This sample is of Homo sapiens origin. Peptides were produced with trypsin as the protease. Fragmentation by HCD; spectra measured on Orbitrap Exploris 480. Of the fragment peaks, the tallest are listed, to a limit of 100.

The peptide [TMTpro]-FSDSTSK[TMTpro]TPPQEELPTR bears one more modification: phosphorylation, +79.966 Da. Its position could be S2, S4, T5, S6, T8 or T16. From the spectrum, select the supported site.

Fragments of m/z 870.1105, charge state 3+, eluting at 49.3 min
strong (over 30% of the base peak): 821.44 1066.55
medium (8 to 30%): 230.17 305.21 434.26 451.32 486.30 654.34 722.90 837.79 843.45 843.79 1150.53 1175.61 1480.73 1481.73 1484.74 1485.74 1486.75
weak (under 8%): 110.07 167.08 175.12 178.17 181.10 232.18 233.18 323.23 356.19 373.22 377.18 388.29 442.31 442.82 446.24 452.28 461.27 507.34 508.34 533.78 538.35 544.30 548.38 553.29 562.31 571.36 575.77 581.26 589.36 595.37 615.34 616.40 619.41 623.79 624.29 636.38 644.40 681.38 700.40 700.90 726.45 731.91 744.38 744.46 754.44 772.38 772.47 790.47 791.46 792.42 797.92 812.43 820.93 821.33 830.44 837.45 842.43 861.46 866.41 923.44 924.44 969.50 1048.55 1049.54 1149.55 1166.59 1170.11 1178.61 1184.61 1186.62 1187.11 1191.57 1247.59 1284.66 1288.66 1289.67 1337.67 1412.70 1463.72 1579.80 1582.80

The peptide is [TMTpro]-FSDSTSK[TMTpro]T[Phospho]PPQEELPTR; the site is T8. The modification must be on T8, not on S6, to fit y10^2 at 624.29 and b7^2 at 681.38. Modification at T8 explains y10^2 at 624.29, b7^2 at 681.38 and b5 at 842.43; modification at T5 does not. Modification at T8 explains y10^2 at 624.29, b7^2 at 681.38 and b5 at 842.43; modification at S4 does not.

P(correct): 98%
Peaks accounted for:
ion	m/z
y1	175.12
whole tag	305.21
y3-17	356.19
y3	373.22
b1	452.28
y4	486.30
y9^2	533.78
int(PPQEE)	581.26
y5	615.34
y10^2	624.29
b3	654.34
b7^2	681.38
b8-98^2	722.90
y6	744.38
y11-98^2	791.46
parent-98^3	837.45
parent-98^3 iso1	837.79
b5	842.43
y8	969.50
y9-18	1048.55
y9-17	1049.54
y9	1066.55